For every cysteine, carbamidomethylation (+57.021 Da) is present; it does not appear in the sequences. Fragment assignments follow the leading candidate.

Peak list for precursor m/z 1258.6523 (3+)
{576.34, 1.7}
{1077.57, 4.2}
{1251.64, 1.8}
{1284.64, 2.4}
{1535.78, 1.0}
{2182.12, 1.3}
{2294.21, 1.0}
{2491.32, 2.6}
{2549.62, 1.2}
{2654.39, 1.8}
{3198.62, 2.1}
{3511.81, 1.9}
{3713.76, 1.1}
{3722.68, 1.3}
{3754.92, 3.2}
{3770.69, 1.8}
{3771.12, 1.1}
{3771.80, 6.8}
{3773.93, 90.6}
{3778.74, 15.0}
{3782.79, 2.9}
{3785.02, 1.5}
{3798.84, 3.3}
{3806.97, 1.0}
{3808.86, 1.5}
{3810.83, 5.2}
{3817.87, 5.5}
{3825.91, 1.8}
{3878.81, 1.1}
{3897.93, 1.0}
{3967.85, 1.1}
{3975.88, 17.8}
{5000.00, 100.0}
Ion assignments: 1077.57 y10; 2182.12 y20; 2491.32 y23; 2654.39 y24; 1535.78 y28++; 3198.62 y29; 3511.81 y32; 576.34 b5; 3773.93 parent
Shortlist: {"YVSIIQDSDVYPVIYDSNNVVLSLPPIINGDHSK": "60%"}

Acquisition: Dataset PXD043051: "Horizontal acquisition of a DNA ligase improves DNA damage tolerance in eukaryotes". The analysed material came from Adineta vaga. Experimental condition: material: whole animal soluble protein extract. Peptides were generated by digestion with trypsin. The mass spectrometer used for acquisition was timsTOF Pro.